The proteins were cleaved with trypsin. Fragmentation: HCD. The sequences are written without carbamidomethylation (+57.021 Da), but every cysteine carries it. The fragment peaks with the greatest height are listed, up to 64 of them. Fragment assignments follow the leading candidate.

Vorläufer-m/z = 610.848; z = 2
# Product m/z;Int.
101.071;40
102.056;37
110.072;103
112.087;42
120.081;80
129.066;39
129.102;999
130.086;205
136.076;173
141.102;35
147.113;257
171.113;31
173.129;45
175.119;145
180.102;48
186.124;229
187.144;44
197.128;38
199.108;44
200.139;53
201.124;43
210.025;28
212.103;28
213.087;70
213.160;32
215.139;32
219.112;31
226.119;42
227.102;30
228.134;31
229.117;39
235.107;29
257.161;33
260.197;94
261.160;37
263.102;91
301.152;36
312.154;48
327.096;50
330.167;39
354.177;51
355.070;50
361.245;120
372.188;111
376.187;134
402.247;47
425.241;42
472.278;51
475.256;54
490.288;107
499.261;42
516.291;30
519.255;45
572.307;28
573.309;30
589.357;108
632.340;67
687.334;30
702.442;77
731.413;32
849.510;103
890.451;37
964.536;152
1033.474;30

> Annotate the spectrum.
[(147.113, "y1"), (260.197, "y2"), (361.245, "y3"), (490.288, "y4"), (589.357, "y5"), (702.442, "y6"), (849.510, "y7"), (964.536, "y8"), (129.066, "b2"), (257.161, "b3"), (372.188, "b4"), (519.255, "b5"), (632.340, "b6"), (731.413, "b7"), (129.102, "y1-18"), (130.086, "y1-17"), (472.278, "y4-18"), (354.177, "b4-18"), (101.071, "a2"), (301.152, "GKD internal"), (312.154, "VET-18 internal"), (330.167, "VET internal"), (376.187, "DFL internal"), (475.256, "DFLV internal"), (102.056, "immonium E"), (120.081, "immonium F")]

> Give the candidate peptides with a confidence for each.
AGKDFLVETIK, 0.99

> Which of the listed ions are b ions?
b2, b3, b4, b5, b6 and b7.

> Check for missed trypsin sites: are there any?
1 missed: after K3.